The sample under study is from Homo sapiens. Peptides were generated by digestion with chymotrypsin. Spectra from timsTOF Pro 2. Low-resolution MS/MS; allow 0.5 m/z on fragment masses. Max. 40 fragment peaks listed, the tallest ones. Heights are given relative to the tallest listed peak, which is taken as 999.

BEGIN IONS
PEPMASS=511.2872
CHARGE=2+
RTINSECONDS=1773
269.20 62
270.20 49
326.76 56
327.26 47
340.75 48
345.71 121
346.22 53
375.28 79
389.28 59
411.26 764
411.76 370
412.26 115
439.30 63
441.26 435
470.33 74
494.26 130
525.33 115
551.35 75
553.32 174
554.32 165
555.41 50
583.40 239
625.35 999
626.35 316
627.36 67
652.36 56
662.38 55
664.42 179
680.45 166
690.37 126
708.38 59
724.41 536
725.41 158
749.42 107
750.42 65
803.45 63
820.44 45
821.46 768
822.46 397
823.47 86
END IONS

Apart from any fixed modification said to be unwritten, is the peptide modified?
No modifications to list.

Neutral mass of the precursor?
The value is 1020.560 Da, the product of (m/z − 1.00728) and 2.

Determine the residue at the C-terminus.
L/I, leucine or isoleucine.

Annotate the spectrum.
y2+	269.20
y4+	439.30
y5+	554.32
y6+	625.35
y7+	724.41
y8+	821.46
y8++	411.26
b6+	583.40
y8-H2O+	803.45
y6+ 13C	626.35
y7+ 13C	725.41
y8+ 13C	822.46

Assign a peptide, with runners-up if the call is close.
TVPVADGLHL 99%